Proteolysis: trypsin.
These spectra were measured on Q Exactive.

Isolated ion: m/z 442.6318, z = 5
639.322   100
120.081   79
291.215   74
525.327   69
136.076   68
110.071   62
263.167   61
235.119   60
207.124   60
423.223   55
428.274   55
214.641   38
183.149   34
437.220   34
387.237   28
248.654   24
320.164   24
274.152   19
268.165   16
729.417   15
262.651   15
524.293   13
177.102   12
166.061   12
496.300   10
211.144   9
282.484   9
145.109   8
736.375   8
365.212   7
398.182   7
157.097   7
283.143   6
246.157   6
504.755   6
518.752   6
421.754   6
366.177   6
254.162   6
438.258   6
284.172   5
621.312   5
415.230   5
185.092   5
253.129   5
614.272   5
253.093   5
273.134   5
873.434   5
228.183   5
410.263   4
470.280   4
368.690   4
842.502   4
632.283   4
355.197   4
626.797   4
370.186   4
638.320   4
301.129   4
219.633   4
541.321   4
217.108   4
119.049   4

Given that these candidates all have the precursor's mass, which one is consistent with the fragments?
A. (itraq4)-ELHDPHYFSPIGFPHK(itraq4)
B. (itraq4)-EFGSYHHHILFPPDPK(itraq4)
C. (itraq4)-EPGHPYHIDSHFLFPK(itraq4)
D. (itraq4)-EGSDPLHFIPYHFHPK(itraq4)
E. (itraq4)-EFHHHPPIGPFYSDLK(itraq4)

Answer: A
Matches (b and y ions) = 21 for A, 3 for B, 3 for C, 4 for D and 2 for E.

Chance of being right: 0.99
Interpreted peaks: {"291.215": "y(1)", "428.274": "y(2)", "214.641": "y(2)^2+", "525.327": "y(3)", "263.167": "y(3)^2+", "729.417": "y(5)", "365.212": "y(5)^2+", "842.502": "y(6)", "421.754": "y(6)^2+", "470.280": "y(7)^2+", "274.152": "b(1)", "387.237": "b(2)", "524.293": "b(3)", "262.651": "b(3)^2+", "639.322": "b(4)", "320.164": "b(4)^2+", "736.375": "b(5)", "368.690": "b(5)^2+", "873.434": "b(6)", "437.220": "b(6)^2+", "518.752": "b(7)^2+", "410.263": "y(2)-H2O", "621.312": "b(4)-H2O", "626.797": "b(9)-H2O^2+", "246.157": "a(1)", "496.300": "a(3)", "157.097": "int(SP-CO)", "183.149": "int(PI-CO)", "185.092": "int(SP)", "207.124": "int(PH-CO)", "211.144": "int(PI)", "235.119": "int(PH)", "253.093": "int(HD)", "268.165": "int(PIG)", "273.134": "int(HY-CO)", "301.129": "int(HY)", "355.197": "int(SPIG)", "366.177": "int(LHD)", "398.182": "int(PHY)", "632.283": "int(PHYFS)", "110.071": "H immonium", "120.081": "F immonium", "136.076": "Y immonium", "145.109": "tag ion"}